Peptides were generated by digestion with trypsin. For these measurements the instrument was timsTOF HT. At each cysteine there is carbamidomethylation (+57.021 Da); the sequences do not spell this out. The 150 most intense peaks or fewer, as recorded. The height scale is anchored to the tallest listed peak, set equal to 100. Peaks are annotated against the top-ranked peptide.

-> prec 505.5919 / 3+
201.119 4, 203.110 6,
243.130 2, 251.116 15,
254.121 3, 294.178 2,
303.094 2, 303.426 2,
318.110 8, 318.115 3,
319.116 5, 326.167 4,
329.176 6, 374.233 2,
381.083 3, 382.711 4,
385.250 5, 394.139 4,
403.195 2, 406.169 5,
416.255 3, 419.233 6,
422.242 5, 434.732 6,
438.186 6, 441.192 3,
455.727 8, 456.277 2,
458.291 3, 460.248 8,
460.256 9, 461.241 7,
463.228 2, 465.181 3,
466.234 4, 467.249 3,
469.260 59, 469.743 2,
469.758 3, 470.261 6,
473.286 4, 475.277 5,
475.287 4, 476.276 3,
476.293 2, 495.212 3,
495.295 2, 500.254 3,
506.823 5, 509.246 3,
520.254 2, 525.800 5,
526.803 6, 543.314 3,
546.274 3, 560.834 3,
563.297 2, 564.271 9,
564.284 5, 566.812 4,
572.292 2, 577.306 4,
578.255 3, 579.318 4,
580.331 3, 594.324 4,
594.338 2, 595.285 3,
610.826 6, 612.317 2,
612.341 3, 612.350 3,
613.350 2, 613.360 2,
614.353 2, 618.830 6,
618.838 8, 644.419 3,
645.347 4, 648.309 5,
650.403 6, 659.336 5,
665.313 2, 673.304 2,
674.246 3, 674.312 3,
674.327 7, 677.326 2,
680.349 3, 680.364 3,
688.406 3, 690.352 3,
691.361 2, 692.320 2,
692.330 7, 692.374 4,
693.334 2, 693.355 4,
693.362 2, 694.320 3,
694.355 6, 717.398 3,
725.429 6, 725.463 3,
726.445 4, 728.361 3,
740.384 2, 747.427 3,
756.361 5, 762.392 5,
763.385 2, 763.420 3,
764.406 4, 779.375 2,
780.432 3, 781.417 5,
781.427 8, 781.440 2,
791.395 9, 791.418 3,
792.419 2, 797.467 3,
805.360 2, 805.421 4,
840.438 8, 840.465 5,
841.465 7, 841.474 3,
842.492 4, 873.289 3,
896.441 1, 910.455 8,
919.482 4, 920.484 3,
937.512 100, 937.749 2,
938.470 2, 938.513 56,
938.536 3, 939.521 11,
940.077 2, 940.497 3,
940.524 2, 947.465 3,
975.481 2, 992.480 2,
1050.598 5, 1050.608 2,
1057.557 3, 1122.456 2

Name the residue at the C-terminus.
It is lysine (K).

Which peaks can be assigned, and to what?
374.233	y3 +QVK
475.287	y4 +T
612.350	y5 +H
725.429	y6 +L
840.465	y7 +D
937.512	y8 +P
469.260	y8²⁺
1050.598	y9 +I
525.800	y9²⁺
618.830	y11²⁺ +DA
394.139	b3 +FMD
465.181	b4 +A
578.255	b5 +I
594.324	y5-H2O
919.482	y8-H2O
460.256	y8-H2O²⁺
318.110	int. MDA
463.228	int. PDLH
469.758	y8²⁺ iso1
476.293	y4 iso1
613.350	y5 iso1
841.474	y7 iso1
920.484	y8-H2O iso1
938.513	y8 iso1
939.521	y8 iso2
940.524	y8 iso3

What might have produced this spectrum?
1) FMDAIPDLHTQVK 0.99

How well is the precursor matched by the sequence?
Taking 505.5939 as the calculated m/z, the error equals -4.0 ppm.

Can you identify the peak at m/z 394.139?
That peak, m/z 394.139, is b3: the first 3 residues (FMD), charge 1+.

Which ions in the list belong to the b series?
b3, b4 and b5.

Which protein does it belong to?
NADH:ubiquinone oxidoreductase-like 20kDa subunit domain-containing protein (NEF87_001642, A0ABY6HR48), residues 134 to 146.